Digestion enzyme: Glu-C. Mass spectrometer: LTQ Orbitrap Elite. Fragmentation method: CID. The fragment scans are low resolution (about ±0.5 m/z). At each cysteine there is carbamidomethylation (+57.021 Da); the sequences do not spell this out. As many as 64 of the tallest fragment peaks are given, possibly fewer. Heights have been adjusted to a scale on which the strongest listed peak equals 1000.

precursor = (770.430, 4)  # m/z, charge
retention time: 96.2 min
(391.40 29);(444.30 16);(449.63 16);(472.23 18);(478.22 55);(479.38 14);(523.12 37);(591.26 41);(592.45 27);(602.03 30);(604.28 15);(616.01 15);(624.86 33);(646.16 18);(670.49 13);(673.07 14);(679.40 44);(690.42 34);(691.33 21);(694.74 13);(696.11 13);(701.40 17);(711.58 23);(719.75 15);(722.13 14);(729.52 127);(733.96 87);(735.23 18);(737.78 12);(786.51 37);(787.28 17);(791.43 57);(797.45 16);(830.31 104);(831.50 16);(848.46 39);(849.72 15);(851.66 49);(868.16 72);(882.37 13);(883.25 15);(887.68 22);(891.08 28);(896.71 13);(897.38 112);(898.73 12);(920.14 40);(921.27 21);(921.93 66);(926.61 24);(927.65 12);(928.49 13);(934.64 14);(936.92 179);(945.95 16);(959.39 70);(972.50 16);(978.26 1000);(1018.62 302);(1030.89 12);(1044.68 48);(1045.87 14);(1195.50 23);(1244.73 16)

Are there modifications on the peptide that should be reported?
No, nothing to report.

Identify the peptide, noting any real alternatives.
1. HSNVKPDVVILGKAISGGVYPVSAVLSSRE - 99%

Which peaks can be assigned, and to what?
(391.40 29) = n/a;(444.30 16) = n/a;(449.63 16) = n/a;(472.23 18) = n/a;(478.22 55) = y4+;(479.38 14) = y4+ 13C;(523.12 37) = n/a;(591.26 41) = y5+;(592.45 27) = n/a;(602.03 30) = n/a;(604.28 15) = n/a;(616.01 15) = n/a;(624.86 33) = n/a;(646.16 18) = n/a;(670.49 13) = n/a;(673.07 14) = n/a;(679.40 44) = n/a;(690.42 34) = y6+;(691.33 21) = n/a;(694.74 13) = n/a;(696.11 13) = n/a;(701.40 17) = n/a;(711.58 23) = n/a;(719.75 15) = n/a;(722.13 14) = n/a;(729.52 127) = n/a;(733.96 87) = n/a;(735.23 18) = n/a;(737.78 12) = n/a;(786.51 37) = b15++;(787.28 17) = n/a;(791.43 57) = n/a;(797.45 16) = n/a;(830.31 104) = b16++ or b25+++;(831.50 16) = n/a;(848.46 39) = y8+;(849.72 15) = n/a;(851.66 49) = n/a;(868.16 72) = n/a;(882.37 13) = n/a;(883.25 15) = n/a;(887.68 22) = n/a;(891.08 28) = n/a;(896.71 13) = n/a;(897.38 112) = n/a;(898.73 12) = n/a;(920.14 40) = n/a;(921.27 21) = n/a;(921.93 66) = n/a;(926.61 24) = n/a;(927.65 12) = n/a;(928.49 13) = n/a;(934.64 14) = n/a;(936.92 179) = b19++;(945.95 16) = n/a;(959.39 70) = n/a;(972.50 16) = n/a;(978.26 1000) = b29+++;(1018.62 302) = n/a;(1030.89 12) = n/a;(1044.68 48) = y10+;(1045.87 14) = y10+ 13C;(1195.50 23) = n/a;(1244.73 16) = n/a

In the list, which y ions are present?
y4, y5, y6, y8 and y10.

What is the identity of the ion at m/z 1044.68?
At m/z 1044.68 the ion is y10+, which denotes the last 10 residues (PVSAVLSSRE), charge 1+.

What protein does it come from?
Ornithine aminotransferase car2 (car2, Q9P7L5), residues 263 to 292.

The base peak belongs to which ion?
The signal at m/z 978.26 corresponds to b29+++, namely the first 29 residues (HSNVKPDVVILGKAISGGVYPVSAVLSSR), charge 3+.